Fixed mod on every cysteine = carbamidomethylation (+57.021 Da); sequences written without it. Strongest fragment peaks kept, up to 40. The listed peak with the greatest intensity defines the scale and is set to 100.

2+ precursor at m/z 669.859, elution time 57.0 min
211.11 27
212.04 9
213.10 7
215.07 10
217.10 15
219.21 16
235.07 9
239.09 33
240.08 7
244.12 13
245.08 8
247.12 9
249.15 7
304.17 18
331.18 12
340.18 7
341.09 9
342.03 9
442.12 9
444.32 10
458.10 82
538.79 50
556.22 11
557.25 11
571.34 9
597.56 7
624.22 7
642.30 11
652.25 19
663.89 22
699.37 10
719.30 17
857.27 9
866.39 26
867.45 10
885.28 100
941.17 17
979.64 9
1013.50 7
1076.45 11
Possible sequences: {"FDPLFFQISPK": "99%"}
Calculated monoisotopic mass: 1337.7020 Da
Share of listed intensity explained: 24%
Bond coverage: 7 of 10
Protein match: Polyketide synthase PksM (pksM, P40872)
Location: 3595-3605
Protein's organism: Bacillus subtilis
Precursor neutral mass: 1337.703 Da
Order not shown by the fragments: F1-D2, F6-Q7, P10-K11
What each peak is: y2 = 244.12 | y3 = 331.18 | y4 = 444.32 | y6 = 719.30 | y7 = 866.39 | y8 = 979.64 | y9 = 1076.45 | y9^2 = 538.79 | a2 = 235.07 | y7 isotope = 867.45

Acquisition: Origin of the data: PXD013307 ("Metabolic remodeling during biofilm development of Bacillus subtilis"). Organism(s): Bacillus subtilis subsp. subtilis NCIB 3610 = ATCC 6051 = DSM 10. Sample details: strain: NCIB 3610; material: pellicle biofilm cells; time: 32 h. Proteins were digested with trypsin. MS2 fragmentation method: HCD. Fragment tolerance: 0.5 m/z.